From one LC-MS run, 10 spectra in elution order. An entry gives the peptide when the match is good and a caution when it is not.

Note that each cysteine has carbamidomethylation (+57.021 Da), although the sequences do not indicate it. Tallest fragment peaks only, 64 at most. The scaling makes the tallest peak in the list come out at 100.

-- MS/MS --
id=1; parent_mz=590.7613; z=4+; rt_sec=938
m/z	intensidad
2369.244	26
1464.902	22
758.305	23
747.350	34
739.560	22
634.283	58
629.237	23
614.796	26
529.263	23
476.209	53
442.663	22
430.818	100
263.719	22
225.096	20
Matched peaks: 476.21 -> y4 | 634.28 -> y6 +SA | 747.35 -> y7 +I | 614.80 -> y12^2 | 629.24 -> b6 | 225.10 -> SH internal
Match: GTSHMDSSSNQTSHGVISADEGR
Certainty: low
Other candidates: n/a
Precursor neutral mass: 2359.016 Da

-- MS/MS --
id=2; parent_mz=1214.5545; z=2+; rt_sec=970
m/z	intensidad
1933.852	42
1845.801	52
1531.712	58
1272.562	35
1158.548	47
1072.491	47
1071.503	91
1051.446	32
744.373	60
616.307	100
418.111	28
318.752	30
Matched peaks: 616.31 -> y5 | 744.37 -> y6 +Q | 1071.50 -> y9 +PTE | 1158.55 -> y10 +S | 1272.56 -> y11 +N | 1531.71 -> y14 +GTT | 1845.80 -> y17 +GEQ
Match: VNNPASGEQGTTNSPTEQPDQTR
Certainty: fairly high
Other candidates: n/a
Modifications: none; Precursor error: +1.9 ppm; Precursor neutral mass: 2427.094 Da

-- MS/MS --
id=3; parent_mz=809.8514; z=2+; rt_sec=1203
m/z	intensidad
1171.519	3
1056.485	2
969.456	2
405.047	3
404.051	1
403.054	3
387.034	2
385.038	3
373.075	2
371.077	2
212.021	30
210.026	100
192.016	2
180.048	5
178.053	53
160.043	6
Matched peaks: 969.46 -> y8 | 1056.49 -> y9 +S | 1171.52 -> y10 +D
Match: LSSCDSSTQDDYLK
Certainty: low
Other candidates: n/a
Precursor neutral mass: 1617.688 Da

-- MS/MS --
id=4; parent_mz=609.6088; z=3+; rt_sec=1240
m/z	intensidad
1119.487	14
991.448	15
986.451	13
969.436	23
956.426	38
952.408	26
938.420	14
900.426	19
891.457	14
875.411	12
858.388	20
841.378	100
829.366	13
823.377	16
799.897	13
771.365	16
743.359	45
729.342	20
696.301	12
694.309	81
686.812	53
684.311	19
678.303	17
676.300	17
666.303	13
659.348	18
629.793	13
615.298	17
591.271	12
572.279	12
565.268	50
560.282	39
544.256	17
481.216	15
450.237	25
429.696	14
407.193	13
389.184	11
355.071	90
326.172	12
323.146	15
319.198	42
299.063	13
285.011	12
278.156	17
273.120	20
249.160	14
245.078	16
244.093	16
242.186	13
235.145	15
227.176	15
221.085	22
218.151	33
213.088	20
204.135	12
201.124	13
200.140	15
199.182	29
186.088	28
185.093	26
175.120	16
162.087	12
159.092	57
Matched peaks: 218.15 -> y2 +AK | 319.20 -> y3 +T | 450.24 -> y4 +M | 565.27 -> y5 +D | 694.31 -> y6 +E | 841.38 -> y7 +F | 969.44 -> y8 +Q | 242.19 -> b2 +IK | 615.30 -> b5 +EDE | 729.34 -> b6 +N | 858.39 -> b7 +E | 429.70 -> b7^2 | 986.45 -> b8 +Q | 200.14 -> y2-H2O | 201.12 -> y2-NH3 | 676.30 -> y6-H2O | 823.38 -> y7-H2O | 952.41 -> y8-NH3
Match: IKEDENEQFEDMTAK
Certainty: high
Other candidates: n/a
Modifications: none; Precursor error: +0.3 ppm; Precursor neutral mass: 1825.805 Da

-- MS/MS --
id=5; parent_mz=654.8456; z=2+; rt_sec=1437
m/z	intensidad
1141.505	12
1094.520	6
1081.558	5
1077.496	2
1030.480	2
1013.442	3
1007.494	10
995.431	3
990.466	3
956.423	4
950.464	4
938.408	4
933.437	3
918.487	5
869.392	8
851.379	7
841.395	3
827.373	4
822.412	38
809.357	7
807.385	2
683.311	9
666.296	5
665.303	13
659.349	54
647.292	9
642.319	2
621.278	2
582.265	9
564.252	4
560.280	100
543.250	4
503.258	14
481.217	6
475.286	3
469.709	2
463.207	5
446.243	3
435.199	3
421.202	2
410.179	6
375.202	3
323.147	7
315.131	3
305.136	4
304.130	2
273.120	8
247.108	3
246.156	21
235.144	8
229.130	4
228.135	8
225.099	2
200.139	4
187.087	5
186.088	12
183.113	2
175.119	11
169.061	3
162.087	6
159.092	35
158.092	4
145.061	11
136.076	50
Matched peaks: 475.29 -> y4 | 918.49 -> y8 | 1081.56 -> y9 +Y | 228.14 -> b2 +IN | 200.14 -> a2 | 136.08 -> immonium Y
Match: INYSENINITK
Certainty: fairly high
Other candidates: n/a
Modifications: none; Precursor error: +3.4 ppm; Precursor neutral mass: 1307.677 Da
Probably co-isolated: NAHSATTWSGQYVGGAEAR/3 at m/z 654.98, with 175.12 -> y1 | 186.09 -> b2 | 246.16 -> y2 | 323.15 -> b3 | 410.18 -> b4 | 481.22 -> b5 | 503.26 -> y5 | 560.28 -> y6 | 582.27 -> b6 | 659.35 -> y7 | 683.31 -> b7 | 822.41 -> y8 | 869.39 -> b8 | 950.46 -> y9 | 956.42 -> b9 | 1007.49 -> y10 | 1013.44 -> b10 | 1094.52 -> y11 | 1141.51 -> b11

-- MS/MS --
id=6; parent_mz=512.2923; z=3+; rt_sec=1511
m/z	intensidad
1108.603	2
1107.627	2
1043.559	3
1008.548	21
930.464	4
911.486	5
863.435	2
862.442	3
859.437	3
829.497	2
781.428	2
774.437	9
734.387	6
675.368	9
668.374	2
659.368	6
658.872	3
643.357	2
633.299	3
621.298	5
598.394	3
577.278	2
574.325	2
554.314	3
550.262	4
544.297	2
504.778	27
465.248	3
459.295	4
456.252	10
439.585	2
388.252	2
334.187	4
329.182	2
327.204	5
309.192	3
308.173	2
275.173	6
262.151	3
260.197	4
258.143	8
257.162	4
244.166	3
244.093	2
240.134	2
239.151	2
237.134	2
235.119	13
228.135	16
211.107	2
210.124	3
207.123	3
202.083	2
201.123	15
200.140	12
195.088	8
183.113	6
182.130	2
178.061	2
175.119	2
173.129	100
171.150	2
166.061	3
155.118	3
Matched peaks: 275.17 -> y2 +QK | 388.25 -> y3 +I | 459.30 -> y4 +A | 574.33 -> y5 +D | 675.37 -> y6 +T | 774.44 -> y7 +V | 911.49 -> y8 +H | 456.25 -> y8^2 | 1008.55 -> y9 +P | 504.78 -> y9^2 | 1107.63 -> y10 +V | 554.31 -> y10^2 | 201.12 -> b2 +TV | 329.18 -> b3 +Q | 257.16 -> y2-H2O | 258.14 -> y2-NH3 | 658.87 -> y12-H2O^2 | 659.37 -> y12-NH3^2 | 183.11 -> b2-H2O | 173.13 -> a2 | 200.14 -> VQ-CO internal | 207.12 -> PH-CO internal | 228.14 -> VQ internal | 235.12 -> PH internal | 237.13 -> HV internal | 327.20 -> VQV internal | 334.19 -> VPH internal | 550.26 -> PHVTD internal | 621.30 -> PHVTDA internal
Match: TVQVVPHVTDAIQK
Certainty: high
Other candidates: n/a
Modifications: none; Precursor error: +2.3 ppm; Precursor neutral mass: 1533.855 Da

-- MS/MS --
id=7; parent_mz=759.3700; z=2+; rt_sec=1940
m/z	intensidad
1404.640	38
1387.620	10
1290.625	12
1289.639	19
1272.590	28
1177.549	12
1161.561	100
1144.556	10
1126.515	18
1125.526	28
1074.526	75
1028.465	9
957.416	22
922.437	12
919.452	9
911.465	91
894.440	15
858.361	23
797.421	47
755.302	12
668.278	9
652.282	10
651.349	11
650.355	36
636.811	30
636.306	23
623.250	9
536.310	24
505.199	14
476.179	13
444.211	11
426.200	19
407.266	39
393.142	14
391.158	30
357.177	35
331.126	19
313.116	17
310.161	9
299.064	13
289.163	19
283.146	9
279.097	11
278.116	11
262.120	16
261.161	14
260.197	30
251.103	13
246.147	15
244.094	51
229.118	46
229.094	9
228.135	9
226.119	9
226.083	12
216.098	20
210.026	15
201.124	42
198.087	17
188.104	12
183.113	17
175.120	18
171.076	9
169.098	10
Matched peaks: 260.20 -> y2 +IK | 407.27 -> y3 +F | 536.31 -> y4 +E | 650.36 -> y5 +N | 797.42 -> y6 +F | 911.47 -> y7 +N | 1074.53 -> y8 +Y | 1161.56 -> y9 +S | 1404.64 -> y11 +DQ | 229.12 -> b2 +ID | 357.18 -> b3 +Q | 444.21 -> b4 +S | 894.44 -> y7-NH3 | 1272.59 -> y10-NH3 | 636.31 -> y10-H2O^2 | 1387.62 -> y11-NH3 | 426.20 -> b4-H2O | 201.12 -> a2 | 188.10 -> QS-CO internal | 198.09 -> QS-H2O internal | 216.10 -> QS internal | 244.09 -> DQ internal | 251.10 -> SY internal | 261.16 -> FI internal | 262.12 -> NF internal | 278.12 -> YN internal | 313.12 -> DQS-H2O internal | 331.13 -> DQS internal | 636.81 -> y10-H2O^2 M+1
Match: IDQSYNFNEFIK
Certainty: high
Other candidates: n/a
Modifications: none; Precursor error: +3.7 ppm; Precursor neutral mass: 1516.725 Da

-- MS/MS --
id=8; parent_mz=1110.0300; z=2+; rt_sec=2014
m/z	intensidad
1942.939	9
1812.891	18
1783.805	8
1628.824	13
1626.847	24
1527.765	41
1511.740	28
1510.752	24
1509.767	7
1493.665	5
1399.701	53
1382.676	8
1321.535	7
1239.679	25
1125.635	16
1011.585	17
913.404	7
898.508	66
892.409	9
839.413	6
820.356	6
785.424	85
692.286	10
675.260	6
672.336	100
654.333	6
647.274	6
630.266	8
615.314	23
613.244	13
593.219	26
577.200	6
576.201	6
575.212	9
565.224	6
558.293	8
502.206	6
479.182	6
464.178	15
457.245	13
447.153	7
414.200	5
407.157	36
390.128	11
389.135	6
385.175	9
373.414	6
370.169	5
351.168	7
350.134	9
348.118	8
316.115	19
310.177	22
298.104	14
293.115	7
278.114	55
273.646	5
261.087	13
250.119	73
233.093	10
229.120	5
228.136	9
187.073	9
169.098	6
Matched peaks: 310.18 -> y2 +YK | 457.25 -> y3 +F | 558.29 -> y4 +T | 615.31 -> y5 +G | 672.34 -> y6 +G | 785.42 -> y7 +L | 898.51 -> y8 +I | 1011.59 -> y9 +I | 1125.64 -> y10 +N | 1239.68 -> y11 +N | 1399.70 -> y12 +C | 1527.77 -> y13 +Q | 1626.85 -> y14 +V | 1812.89 -> y16 +GE | 278.11 -> b2 +NY | 407.16 -> b3 +E | 464.18 -> b4 +G | 593.22 -> b5 +E | 692.29 -> b6 +V | 820.36 -> b7 +Q | 1321.54 -> b11 | 654.33 -> y6-H2O | 1382.68 -> y12-NH3 | 1509.77 -> y13-H2O | 1510.75 -> y13-NH3 | 261.09 -> b2-NH3 | 390.13 -> b3-NH3 | 447.15 -> b4-NH3 | 575.21 -> b5-H2O | 576.20 -> b5-NH3 | 675.26 -> b6-NH3 | 250.12 -> a2 | 565.22 -> a5 | 187.07 -> EG internal | 228.14 -> VQ internal | 229.12 -> EV internal | 293.12 -> YE internal | 298.10 -> EGE-H2O internal | 316.12 -> EGE internal | 350.13 -> YEG internal | 414.20 -> GEVQ internal | 479.18 -> YEGE internal | 502.21 -> VQCN internal
Match: NYEGEVQCNNIILGGTFYK
Certainty: high
Other candidates: n/a
Modifications: only the fixed ones; Precursor error: +4.0 ppm; Precursor neutral mass: 2218.045 Da

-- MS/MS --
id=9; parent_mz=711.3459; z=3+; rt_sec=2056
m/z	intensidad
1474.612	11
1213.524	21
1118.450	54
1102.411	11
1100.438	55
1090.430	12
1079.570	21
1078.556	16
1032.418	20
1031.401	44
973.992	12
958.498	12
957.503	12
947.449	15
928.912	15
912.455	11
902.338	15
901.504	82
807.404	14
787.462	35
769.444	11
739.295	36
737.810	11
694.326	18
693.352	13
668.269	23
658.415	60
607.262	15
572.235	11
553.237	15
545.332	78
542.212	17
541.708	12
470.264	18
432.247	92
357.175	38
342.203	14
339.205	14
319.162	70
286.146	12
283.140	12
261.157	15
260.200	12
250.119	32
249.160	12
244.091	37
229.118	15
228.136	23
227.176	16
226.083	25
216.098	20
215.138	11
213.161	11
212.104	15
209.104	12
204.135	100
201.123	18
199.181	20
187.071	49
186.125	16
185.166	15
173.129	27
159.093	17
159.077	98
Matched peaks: 204.14 -> y2 +GK | 319.16 -> y3 +D | 432.25 -> y4 +L | 545.33 -> y5 +I | 658.42 -> y6 +L | 787.46 -> y7 +E | 901.50 -> y8 +N | 187.07 -> b2 +DA | 668.27 -> b6 | 739.30 -> b7 +A | 1031.40 -> b9 +YE | 1118.45 -> b10 +S | 1474.61 -> b13 +LNE | 737.81 -> b13^2 | 186.13 -> y2-H2O | 769.44 -> y7-H2O | 1100.44 -> b10-H2O | 1213.52 -> b11-H2O | 607.26 -> b11-H2O^2 | 159.08 -> a2 | 173.13 -> SL-CO internal | 199.18 -> LI-CO internal | 201.12 -> SL internal | 209.10 -> HA internal | 216.10 -> TN internal | 226.08 -> NE-H2O internal | 227.18 -> LI internal | 228.14 -> LN internal | 229.12 -> LD internal | 244.09 -> NE internal | 342.20 -> ILD internal | 357.18 -> LNE internal | 470.26 -> LNEL internal
Match: DATNEHAYESLNELILDGK
Certainty: high
Other candidates: n/a
Modifications: none; Precursor error: +4.2 ppm; Precursor neutral mass: 2131.016 Da

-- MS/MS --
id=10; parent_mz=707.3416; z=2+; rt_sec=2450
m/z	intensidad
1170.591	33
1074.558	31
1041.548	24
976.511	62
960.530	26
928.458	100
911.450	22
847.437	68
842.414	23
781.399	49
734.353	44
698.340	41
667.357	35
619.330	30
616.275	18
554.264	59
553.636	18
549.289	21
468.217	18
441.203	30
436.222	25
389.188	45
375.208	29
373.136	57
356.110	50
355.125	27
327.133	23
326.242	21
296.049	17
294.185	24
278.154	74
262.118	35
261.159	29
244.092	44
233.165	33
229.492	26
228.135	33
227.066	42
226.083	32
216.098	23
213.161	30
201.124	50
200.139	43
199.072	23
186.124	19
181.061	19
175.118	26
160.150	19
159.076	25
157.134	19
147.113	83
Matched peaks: 147.11 -> y1 +K | 278.15 -> y2 +M | 554.26 -> y4 +FE | 667.36 -> y5 +I | 781.40 -> y6 +N | 928.46 -> y7 +F | 1041.55 -> y8 +I | 1170.59 -> y9 +E | 244.09 -> b2 +QD | 373.14 -> b3 +E | 389.19 -> y3-H2O | 911.45 -> y7-NH3 | 226.08 -> b2-H2O | 227.07 -> b2-NH3 | 355.13 -> b3-H2O | 356.11 -> b3-NH3 | 468.22 -> b4-H2O | 842.41 -> b7-H2O | 216.10 -> a2 | 698.34 -> parent-H2O^2 | 200.14 -> NI-CO internal | 228.14 -> NI internal | 233.17 -> IF-CO internal | 261.16 -> IF internal | 262.12 -> FN internal
Match: QDEIFNIFEMK
Certainty: high
Other candidates: n/a
Modifications: none; Precursor error: +2.9 ppm; Precursor neutral mass: 1412.669 Da

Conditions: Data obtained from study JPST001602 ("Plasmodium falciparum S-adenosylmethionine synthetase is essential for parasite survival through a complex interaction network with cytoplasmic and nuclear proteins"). Sample details: organism: Plasmodium falciparum; strain: NF54; extract: streptavidin pull-down of biotinylated proteins; method: nanoLC-MS/MS Orbitrap Exploris 480 DDA positive mode. Digestion was done with trypsin. The technique used to fragment the peptides was HCD.